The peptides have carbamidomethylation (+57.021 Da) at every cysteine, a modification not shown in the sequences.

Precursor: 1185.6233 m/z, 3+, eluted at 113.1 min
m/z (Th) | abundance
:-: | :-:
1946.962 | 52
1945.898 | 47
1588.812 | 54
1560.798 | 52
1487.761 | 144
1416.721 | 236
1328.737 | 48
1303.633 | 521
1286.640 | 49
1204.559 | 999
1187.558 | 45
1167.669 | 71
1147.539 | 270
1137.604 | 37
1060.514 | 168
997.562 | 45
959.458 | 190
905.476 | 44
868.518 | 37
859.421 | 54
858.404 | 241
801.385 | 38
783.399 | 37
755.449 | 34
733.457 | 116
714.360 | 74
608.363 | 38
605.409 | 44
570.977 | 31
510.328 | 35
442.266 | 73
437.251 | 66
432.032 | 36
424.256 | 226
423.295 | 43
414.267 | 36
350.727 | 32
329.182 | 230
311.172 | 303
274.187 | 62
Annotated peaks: y2+ = 274.187; y3+ = 437.251; y5+ = 714.360; y6+ = 801.385; y7+ = 858.404; y8+ = 959.458; y9+ = 1060.514; y10+ = 1147.539; y11+ = 1204.559; y12+ = 1303.633; y13+ = 1416.721; y14+ = 1487.761; y15+ = 1588.812; y18+ = 1945.898; b3+ = 329.182; b4+ = 442.266; b3-H2O+ = 311.172; b4-H2O+ = 424.256; b7-H2O+ = 733.457; internal-IPLV = 423.295
Peptide call: IQSIPLVIGQFLEAVDQNTAIVGSTTGSNYYVR as its M+1 isotope (strong, 90%)
Intensity explained: 83% | Source protein: 26S proteasome regulatory subunit 6B (PSMC4, P43686) | Protein's organism: Homo sapiens | Neutral mass: 3553.848 Da (M+1 peak) | Residues whose order the peaks leave open: I1-S3, P5-V15, D16-N18, N29-Y30, V32-R33

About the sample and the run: Taxonomy: Homo sapiens. Recorded for this sample: material: lung tissue; clinical group: lung adenocarcinoma tumor; method: nanoLC-MS/MS, Q Exactive Plus, data-dependent, label-free. For digestion, trypsin was used. Fragmented by HCD.